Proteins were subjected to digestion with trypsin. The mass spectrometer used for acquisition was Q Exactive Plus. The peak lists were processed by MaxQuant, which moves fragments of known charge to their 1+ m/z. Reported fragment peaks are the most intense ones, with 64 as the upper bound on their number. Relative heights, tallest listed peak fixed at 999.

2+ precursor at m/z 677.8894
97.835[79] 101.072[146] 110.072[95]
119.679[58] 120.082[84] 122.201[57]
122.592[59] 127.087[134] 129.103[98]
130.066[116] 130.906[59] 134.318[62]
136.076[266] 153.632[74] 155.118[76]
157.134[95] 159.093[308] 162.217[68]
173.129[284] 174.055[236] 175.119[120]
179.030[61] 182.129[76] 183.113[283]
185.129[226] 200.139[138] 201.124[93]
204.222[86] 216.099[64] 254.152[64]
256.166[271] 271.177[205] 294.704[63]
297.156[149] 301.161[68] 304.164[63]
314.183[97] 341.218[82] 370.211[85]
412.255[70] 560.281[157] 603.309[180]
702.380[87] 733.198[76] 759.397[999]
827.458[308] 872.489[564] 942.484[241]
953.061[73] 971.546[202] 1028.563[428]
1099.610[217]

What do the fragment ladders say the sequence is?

Charge 2+ and m/z 677.8894 put the neutral mass of the precursor at 1353.764 Da.

The y-ion series, read from the C-terminus, with a start of 19.018 (water plus a proton):
y1 175.119: +156.101 = R
y2 304.164: +129.045 = E
y(n) 603.309: +299.145 = possibly L/I + W
y(n) 702.380: +99.071 = V
y(n) 759.397: +57.017 = G
y(n) 872.489: +113.092 = L/I
y(n) 971.546: +99.057 = V
y(n) 1028.563: +57.017 = G
y(n) 1099.610: +71.047 = A
Step from the last y ion to MH+: 255.16 = possibly R + V

Start at 1.007 (a proton) and follow the b series from the N-terminus:
b2 185.129: +184.122 = possibly A + L/I
b3 256.166: +71.037 = A

Result: (184.122 Da)AAGVLGV(299.145 Da)ER, incomplete where a mass is shown. L stands for leucine or isoleucine, which have the same mass.

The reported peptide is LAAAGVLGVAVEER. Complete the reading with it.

184.122 = LA (calculated 184.121)
299.145 = AVE (calculated 299.148)
Calculated mass 1353.762 Da; observed 1353.764 Da.

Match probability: 99%
Identified fragments: y7 = 759.397 | y8 = 872.489 | y10 = 1028.563 | b3 = 256.166 | b2 = 185.129 | y11 = 1099.610 | y9 = 971.546 | y5 = 603.309 | y1 = 175.119 | a2 = 157.134 | y6 = 702.380 | int AGVL = 341.218 | y2 = 304.164